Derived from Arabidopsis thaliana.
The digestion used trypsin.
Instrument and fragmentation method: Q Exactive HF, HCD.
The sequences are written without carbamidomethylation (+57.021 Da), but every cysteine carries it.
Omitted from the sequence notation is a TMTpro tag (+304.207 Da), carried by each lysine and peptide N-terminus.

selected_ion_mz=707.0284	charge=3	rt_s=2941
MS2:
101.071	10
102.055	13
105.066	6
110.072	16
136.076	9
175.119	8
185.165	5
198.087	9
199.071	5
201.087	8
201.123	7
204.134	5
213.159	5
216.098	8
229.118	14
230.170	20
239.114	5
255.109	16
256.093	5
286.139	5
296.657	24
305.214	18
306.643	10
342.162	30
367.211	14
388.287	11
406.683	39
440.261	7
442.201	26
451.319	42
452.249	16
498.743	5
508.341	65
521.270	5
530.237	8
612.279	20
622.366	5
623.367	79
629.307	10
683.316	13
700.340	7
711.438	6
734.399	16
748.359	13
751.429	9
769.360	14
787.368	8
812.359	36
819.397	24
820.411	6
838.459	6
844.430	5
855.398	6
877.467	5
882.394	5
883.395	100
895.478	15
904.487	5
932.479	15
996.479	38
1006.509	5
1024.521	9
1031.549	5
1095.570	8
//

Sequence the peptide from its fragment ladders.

The precursor ion (m/z 707.0284, charge 3+) has a neutral mass of 2118.063 Da.

In the y series, reading runs from the C-terminus and begins at water plus a proton (19.018):
y1 451.319: +432.301 = K(+304.21)
y2 508.341: +57.022 = G
y3 623.367: +115.026 = a gap consistent with D
y4 751.429: +128.062 = Q
y5 838.459: +87.030 = S
y6 895.478: +57.019 = G
y7 1024.521: +129.043 = E
Last y ion to MH+: 1094.55 = a gap (residues unknown)

With a proton (1.007) as the starting point, the b ladder from the N-terminus reads:
b1 452.249: +451.242 = M(+15.99) with the terminal +304.21
b2 612.279: +160.030 = C(+57.02)
b3 683.316: +71.037 = A
b4 812.359: +129.043 = E
b5 883.395: +71.036 = A
b6 996.479: +113.084 = L/I

Across the two ladders, b 996.479 to the complement of y 1024.521: 99.08 = V

Reading, N- to C-terminus: M[+15.9949]CAEALVEGSQ[115.026 Da]GK (unresolved stretches are given as masses). Read L as L or I.

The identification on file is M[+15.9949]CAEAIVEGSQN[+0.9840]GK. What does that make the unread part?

115.026: N[+0.9840], 115.027 by calculation
Its calculated mass is 2118.058 Da, and the precursor gives 2118.063.

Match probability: 99%
Matched peaks: 451.319 [y_1]; 508.341 [y_2]; 623.367 [y_3]; 751.429 [y_4]; 838.459 [y_5]; 895.478 [y_6]; 1024.521 [y_7]; 452.249 [b_1]; 612.279 [b_2]; 683.316 [b_3]; 812.359 [b_4]; 883.395 [b_5]; 996.479 [b_6]; 734.399 [y_4-NH3]; 877.467 [y_6-H2O]; 1006.509 [y_7-H2O]; 748.359 [b_4-CH4SO]; 819.397 [b_5-CH4SO]; 932.479 [b_6-CH4SO]; 1031.549 [b_7-CH4SO]; 855.398 [a_5]; 185.165 [internal IV-CO]; 198.087 [internal SQ-H2O]; 201.087 [internal AE]; 201.123 [internal VE-CO]; 213.159 [internal IV]; 216.098 [internal SQ]; 229.118 [internal VE]; 286.139 [internal VEG]; 101.071 [Q immonium]; 102.055 [E immonium]; 305.214 [cleaved tag]